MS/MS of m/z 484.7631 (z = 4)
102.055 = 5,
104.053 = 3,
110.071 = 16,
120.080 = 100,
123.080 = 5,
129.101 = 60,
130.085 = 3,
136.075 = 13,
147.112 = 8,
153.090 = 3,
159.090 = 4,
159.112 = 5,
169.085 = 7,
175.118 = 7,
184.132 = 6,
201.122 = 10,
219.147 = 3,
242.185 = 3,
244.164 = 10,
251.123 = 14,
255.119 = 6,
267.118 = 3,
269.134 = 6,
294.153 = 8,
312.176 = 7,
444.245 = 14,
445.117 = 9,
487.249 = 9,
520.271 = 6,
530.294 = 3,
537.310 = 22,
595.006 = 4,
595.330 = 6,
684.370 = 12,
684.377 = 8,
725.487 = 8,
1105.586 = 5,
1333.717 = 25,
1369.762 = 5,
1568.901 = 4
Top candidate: LKDLSKFDASFFGVHPK
Posterior probability: 0.90
Monoisotopic mass: 1935.0254 Da | Precursor mass error: -1.1 ppm | Cleavages seen: 6 of 16 | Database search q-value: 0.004 | Precursor neutral mass: 1935.023 Da
Identified fragments:
| m/z | ion |
|---|---|
| 110.071 | imm(H) |
| 120.080 | imm(F) |
| 129.101 | y1-H2O |
| 130.085 | y1-NH3 |
| 147.112 | y1 |
| 242.185 | b2 |
| 244.164 | y2 |
| 294.153 | internal GVH |
| 444.245 | internal KDLS |
| 537.310 | y5 |
| 684.377 | y6 |
| 1105.586 | b10 |

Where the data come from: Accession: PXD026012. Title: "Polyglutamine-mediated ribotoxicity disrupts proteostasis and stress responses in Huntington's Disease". The study covers Homo sapiens and Mus musculus. Conditions of this sample: method: HCD, Orbitrap MS/MS peak list (MaxQuant). Digestion enzyme: trypsin. Fragment m/z values are singly charged equivalents where a charge could be assigned, and as recorded otherwise.